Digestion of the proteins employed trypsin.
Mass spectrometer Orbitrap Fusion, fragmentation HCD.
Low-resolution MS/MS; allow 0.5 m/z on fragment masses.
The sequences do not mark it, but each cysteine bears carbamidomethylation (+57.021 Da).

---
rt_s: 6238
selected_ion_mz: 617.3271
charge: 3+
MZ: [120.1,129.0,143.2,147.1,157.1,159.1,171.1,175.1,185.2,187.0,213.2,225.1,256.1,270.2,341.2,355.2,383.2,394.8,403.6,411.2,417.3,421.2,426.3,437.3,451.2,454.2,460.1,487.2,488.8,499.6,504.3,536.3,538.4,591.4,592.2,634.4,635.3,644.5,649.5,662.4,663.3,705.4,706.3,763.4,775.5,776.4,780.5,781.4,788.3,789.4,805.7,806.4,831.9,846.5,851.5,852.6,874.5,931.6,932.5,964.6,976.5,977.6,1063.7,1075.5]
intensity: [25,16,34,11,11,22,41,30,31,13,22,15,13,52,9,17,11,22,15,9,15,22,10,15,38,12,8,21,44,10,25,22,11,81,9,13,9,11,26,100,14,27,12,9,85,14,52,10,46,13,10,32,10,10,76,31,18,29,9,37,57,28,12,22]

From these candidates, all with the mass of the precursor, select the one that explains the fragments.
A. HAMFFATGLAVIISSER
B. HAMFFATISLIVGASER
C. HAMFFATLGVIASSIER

Option C, HAMFFATLGVIASSIER.

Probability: 99%
Annotation: 120.1 (imm(F)); 157.1 (y1-H2O); 171.1 (b3 2+); 175.1 (y1); 417.3 (y3); 451.2 (b8-H2O 2+); 460.1 (b8 2+); 487.2 (b4); 488.8 (b9 2+); 504.3 (y4); 538.4 (b10 2+); 591.4 (y5); 592.2 (y5 isotope); 634.4 (b5); 662.4 (y6); 663.3 (y6 isotope); 705.4 (b6); 706.3 (b6 isotope); 775.5 (y7); 776.4 (y7 isotope); 788.3 (b7-H2O); 789.4 (b7-H2O isotope); 806.4 (b7); 874.5 (y8); 931.6 (y9); 932.5 (y9 isotope); 976.5 (b9); 977.6 (b9 isotope); 1075.5 (b10)